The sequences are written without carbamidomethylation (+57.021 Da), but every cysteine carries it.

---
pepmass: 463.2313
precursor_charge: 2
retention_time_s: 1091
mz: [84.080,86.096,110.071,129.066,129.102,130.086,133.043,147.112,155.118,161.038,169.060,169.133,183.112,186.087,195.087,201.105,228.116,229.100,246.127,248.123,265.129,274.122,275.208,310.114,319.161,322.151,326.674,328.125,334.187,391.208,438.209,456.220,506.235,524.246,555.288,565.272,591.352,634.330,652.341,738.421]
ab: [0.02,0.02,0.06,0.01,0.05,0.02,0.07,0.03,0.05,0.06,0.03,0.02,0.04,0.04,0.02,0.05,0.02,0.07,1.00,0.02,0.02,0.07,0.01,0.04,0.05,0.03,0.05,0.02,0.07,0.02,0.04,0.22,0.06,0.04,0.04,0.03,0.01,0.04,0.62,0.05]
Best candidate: CIPVHGDK (99%)
Modifications: only the fixed ones; Monoisotopic mass: 924.4487 Da; Explained intensity: 81%; Protein's organism: Prevotella intermedia; Observed mass: 924.448 Da; Termini: one end was not made by the enzyme
Matched peaks:
  84.080 immonium K-NH3
  86.096 immonium L/I
  110.071 immonium H
  129.102 y1-H2O
  130.086 y1-NH3
  133.043 a1
  147.112 y1
  195.087 int. HG
  246.127 a2
  274.122 b2
  310.114 int. HGD
  319.161 y3
  326.674 y6^2
  334.187 int. PVH
  391.208 int. PVHG
  438.209 y4-H2O
  456.220 y4
  506.235 int. PVHGD
  555.288 y5
  634.330 y6-H2O
  652.341 y6

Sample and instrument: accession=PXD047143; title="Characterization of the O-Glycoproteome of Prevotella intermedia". Biological source: Prevotella intermedia ATCC 25611 = DSM 20706. The protease used was trypsin. Acquired on Orbitrap Fusion Lumos.